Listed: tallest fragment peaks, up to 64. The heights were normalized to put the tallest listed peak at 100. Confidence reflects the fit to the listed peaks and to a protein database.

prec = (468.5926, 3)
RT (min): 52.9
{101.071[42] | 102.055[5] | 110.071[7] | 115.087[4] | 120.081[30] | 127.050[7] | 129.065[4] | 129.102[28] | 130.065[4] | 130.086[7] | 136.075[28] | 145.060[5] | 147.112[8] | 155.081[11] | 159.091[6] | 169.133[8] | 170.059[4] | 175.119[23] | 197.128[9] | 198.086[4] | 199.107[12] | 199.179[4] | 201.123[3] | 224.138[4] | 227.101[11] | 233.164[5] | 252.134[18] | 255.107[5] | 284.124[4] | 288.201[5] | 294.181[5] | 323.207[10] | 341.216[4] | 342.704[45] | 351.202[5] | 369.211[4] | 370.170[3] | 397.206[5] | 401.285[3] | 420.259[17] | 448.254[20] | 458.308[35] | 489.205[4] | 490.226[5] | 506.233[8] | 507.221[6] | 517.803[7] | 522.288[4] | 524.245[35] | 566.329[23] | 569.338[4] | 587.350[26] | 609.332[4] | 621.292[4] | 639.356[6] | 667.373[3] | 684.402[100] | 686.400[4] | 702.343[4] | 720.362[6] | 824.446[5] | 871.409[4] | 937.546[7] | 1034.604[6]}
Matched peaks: y1 +R 175.119; y2 +I 288.201; y3 +L 401.285; y4 +G 458.308; y5 +E 587.350; y5^2+ 294.181; y6 +P 684.402; y6^2+ 342.704; y9 +GPV 937.546; y10 +P 1034.604; y10^2+ 517.803; y11^2+ +P 566.329; b2 +GS 145.060; b4 +QP 370.170; b6 +PG 524.245; b7 +P 621.292; b8 +V 720.362; y5-H2O 569.338; y6-NH3 667.373; b2-H2O 127.050; b3-H2O 255.107; b6-H2O 506.233; b6-NH3 507.221; int PG 155.081; int PV-CO 169.133; int PV 197.128; int PE-CO 199.107; int PE 227.101; int PPG 252.134; int PEG 284.124; int PGPV 351.202; int PEGL 397.206; int PPGPV 448.254; Q immonium 101.071; E immonium 102.055
Best hit: GSQPPGPVPEGLIR
Match confidence: 0.99
Formula: C62H102N18O19; Calculated monoisotopic mass: 1402.7569 Da; Precursor error: -0.6 ppm; Species: Homo sapiens; Order taken from the database: G1-S2

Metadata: The biological material was derived from Homo sapiens. The digestion used trypsin. Tandem mass spectra were obtained by HCD.